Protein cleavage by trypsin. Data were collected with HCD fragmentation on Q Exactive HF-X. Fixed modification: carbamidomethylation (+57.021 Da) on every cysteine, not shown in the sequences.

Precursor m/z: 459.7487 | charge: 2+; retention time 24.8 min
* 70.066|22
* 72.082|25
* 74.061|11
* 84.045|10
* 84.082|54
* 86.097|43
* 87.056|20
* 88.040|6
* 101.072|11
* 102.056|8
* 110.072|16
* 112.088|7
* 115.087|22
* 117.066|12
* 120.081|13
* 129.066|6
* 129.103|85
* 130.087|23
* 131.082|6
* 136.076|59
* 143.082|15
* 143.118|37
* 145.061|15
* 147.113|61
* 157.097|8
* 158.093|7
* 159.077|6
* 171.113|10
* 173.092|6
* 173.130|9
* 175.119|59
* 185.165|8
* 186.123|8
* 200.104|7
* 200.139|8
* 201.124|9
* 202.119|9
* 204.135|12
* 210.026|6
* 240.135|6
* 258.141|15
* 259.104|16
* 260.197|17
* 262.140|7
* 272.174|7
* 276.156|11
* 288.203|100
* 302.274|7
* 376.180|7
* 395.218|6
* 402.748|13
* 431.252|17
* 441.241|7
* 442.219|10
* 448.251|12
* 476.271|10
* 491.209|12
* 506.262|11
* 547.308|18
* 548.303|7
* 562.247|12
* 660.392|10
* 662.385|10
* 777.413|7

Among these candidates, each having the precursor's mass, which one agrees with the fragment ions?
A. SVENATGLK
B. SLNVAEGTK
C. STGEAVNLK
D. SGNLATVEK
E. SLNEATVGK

Candidate D, SGNLATVEK. Matching the b and y ions to the spectrum gives 2 for A, 2 for B, 2 for C, 7 for D and 3 for E.

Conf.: high, 99%
Explained peaks:
147.113	y1
276.156	y2
476.271	y4
547.308	y5
660.392	y6
145.061	b2
259.104	b3
129.103	y1-18
130.087	y1-17
117.066	a2
72.082	imm V
74.061	imm T
84.045	imm E-18
84.082	imm K-17
86.097	imm L/I
87.056	imm N
102.056	imm E
Another precursor seems to contribute: KYVDM(ox)YADNDK, charge 3, m/z 459.87; its peaks: y2 262.140, y3 376.180, y4 491.209, b4 506.262, y5 562.247